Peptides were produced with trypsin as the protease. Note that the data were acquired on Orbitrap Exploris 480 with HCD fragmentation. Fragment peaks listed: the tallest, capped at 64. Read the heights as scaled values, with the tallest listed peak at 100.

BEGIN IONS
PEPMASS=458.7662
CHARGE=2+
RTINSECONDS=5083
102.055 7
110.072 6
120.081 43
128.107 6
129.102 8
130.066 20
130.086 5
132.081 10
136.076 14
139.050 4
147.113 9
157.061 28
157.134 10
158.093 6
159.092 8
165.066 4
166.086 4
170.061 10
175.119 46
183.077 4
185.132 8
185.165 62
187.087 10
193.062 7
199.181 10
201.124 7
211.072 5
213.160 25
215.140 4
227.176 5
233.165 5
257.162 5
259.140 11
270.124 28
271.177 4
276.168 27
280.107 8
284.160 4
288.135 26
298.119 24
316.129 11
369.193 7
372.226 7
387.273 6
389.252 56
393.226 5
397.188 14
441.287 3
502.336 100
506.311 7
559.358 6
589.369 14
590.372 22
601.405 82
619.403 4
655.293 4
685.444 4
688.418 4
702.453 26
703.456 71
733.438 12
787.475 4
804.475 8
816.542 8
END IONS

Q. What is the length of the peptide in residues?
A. 7 residues.

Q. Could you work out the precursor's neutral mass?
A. Result 915.518 Da; calc: (m/z − 1.00728) × 2.

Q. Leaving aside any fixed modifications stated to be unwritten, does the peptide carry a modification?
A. None.

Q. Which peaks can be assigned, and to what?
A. 175.119 [y1 +R]; 276.168 [y2 +T]; 389.252 [y3 +L]; 502.336 [y4 +L]; 601.405 [y5 +V]; 316.129 [b2 +EW]; 158.093 [y1-NH3]; 259.140 [y2-NH3]; 372.226 [y3-NH3]; 298.119 [b2-H2O]; 397.188 [b3-H2O]; 102.055 [a1]; 288.135 [a2]; 185.165 [internal VL-CO]; 199.181 [internal LL-CO]; 213.160 [internal VL]; 215.140 [internal LT]; 227.176 [internal LL]; 159.092 [W immonium]

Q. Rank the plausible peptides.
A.
  EWVLLTR 0.99

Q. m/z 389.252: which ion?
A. Ion: y3. m/z: 389.252. Corresponds to the last 3 residues (LTR), charge 1+.